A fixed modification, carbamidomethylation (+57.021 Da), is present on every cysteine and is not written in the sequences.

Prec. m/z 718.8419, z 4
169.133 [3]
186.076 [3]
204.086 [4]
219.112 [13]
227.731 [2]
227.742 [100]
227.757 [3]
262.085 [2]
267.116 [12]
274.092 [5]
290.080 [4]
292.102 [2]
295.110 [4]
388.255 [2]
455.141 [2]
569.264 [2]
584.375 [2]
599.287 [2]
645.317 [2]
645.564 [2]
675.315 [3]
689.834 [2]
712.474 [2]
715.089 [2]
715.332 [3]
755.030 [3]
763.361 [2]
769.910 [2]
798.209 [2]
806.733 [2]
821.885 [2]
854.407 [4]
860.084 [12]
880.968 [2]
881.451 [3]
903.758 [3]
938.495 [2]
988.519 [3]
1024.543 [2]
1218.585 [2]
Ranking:
- YMCENQATISSKLQACCDKPVLQK - good
Modifications: only the fixed ones | Elemental formula: C119H198N34O40S4 | Calculated monoisotopic mass: 2871.3387 Da | Share of listed intensity explained: 23% | Bond coverage: 9 of 23 | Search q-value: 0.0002 | Observed mass: 2871.338 Da | Stretches of unproven order: E4-A7, T8-I9, S10-Q14, A15-D18, P20-V21, L22-K24
Assigned peaks: y3 +LQK at 388.255, y5 +PV at 584.375, y6 +K at 712.474, y10 at 1218.585, y15²⁺ at 881.451, y17²⁺ +TI at 988.519, y21³⁺ at 806.733, y22³⁺ +C at 860.084, y22⁴⁺ at 645.317, y23³⁺ +M at 903.758, b2 +YM at 295.110, b3 +C at 455.141, a2 at 267.116, y22⁴⁺+i at 645.564

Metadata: Peptides were generated by digestion with trypsin. Dissociation method: HCD.